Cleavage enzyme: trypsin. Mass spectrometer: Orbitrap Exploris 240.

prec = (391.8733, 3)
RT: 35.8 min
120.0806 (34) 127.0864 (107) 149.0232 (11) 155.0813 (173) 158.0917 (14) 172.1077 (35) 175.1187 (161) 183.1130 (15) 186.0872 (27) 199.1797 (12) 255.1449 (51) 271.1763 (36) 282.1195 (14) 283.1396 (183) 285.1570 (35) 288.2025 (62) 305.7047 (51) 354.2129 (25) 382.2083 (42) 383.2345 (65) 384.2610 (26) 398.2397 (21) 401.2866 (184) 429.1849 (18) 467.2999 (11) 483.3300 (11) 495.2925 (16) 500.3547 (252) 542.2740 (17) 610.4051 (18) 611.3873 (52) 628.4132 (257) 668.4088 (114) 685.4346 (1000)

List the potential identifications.
DQNMGINILR (0.99)

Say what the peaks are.
685.4346 is y6 | 628.4132 is y5 | 401.2866 is y3 | 175.1187 is y1 | 668.4088 is y6-NH3 | 288.2025 is y2 | 611.3873 is y5-NH3 | 271.1763 is y2-NH3 | 285.1570 is int(GIN) | 384.2610 is y3-NH3 | 398.2397 is int(GINI) | 158.0917 is y1-NH3